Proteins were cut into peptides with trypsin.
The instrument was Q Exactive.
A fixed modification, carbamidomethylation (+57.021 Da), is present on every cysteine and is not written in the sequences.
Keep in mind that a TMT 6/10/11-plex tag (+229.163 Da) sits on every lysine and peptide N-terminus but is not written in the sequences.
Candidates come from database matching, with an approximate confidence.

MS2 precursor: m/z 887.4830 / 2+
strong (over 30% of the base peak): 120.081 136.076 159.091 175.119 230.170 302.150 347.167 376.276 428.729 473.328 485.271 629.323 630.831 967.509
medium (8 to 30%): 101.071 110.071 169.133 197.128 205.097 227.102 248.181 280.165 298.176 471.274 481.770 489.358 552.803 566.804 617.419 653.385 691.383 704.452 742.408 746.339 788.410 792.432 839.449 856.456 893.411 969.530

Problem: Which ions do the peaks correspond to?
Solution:
* 101.071 = Q immonium
* 110.071 = H immonium
* 120.081 = F immonium
* 136.076 = Y immonium
* 159.091 = W immonium
* 205.097 = y1
* 230.170 = cleaved tag
* 302.150 = y2
* 485.271 = b6++
* 566.804 = b7++
* 629.323 = b3
* 630.831 = b8++
* 742.408 = b4
* 856.456 = b5
* 969.530 = b6

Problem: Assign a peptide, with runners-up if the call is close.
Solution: DFHINLYQVLPW, 99%

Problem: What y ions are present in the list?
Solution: y1 and y2.